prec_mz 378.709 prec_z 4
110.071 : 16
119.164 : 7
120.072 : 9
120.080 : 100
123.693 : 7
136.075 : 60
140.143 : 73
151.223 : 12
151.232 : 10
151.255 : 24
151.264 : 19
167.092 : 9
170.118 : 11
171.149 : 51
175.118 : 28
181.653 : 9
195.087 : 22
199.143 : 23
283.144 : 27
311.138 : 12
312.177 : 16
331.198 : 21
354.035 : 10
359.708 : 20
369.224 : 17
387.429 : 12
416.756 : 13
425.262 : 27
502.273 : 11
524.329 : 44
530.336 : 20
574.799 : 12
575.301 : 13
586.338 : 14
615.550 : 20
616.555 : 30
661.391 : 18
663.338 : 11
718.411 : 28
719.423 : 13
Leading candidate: VVFYDGLGHVLHR [almost certain, 99%]
Molecular formula: C71H106N20O17
Calculated monoisotopic mass: 1510.8045 Da
Intensity explained: 62%
Bonds covered: 8 of 12
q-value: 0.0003
Neutral mass: 1510.807 Da
Order not shown by the fragments: F3-Y4, D5-L7
Peak identities:
* 175.118 = y1
* 312.177 = y2
* 425.262 = y3
* 524.329 = y4
* 661.391 = y5
* 331.198 = y5(2+)
* 718.411 = y6
* 359.708 = y6(2+)
* 502.273 = y9(2+)
* 199.143 = b2
* 574.799 = y10-H2O(2+)
* 171.149 = a2
* 167.092 = internal-GH-CO
* 195.087 = internal-GH
* 283.144 = internal-FY-CO
* 311.138 = internal-FY
* 110.071 = Imm-H
* 120.080 = Imm-F
* 136.075 = Imm-Y
* 575.301 = y10-H2O(2+)+i

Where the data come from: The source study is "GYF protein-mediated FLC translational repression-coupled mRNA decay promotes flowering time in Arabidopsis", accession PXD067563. This sample is of Arabidopsis thaliana origin. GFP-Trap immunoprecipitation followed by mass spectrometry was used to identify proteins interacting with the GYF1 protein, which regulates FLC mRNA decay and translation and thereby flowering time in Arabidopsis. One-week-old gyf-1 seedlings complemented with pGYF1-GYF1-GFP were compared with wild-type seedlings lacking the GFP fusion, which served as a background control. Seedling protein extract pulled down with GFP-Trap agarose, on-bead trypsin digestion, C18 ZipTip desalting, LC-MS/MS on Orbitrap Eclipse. Proteolysis: trypsin. The peptide ions were fragmented by HCD; the mass spectrometer was Orbitrap Eclipse.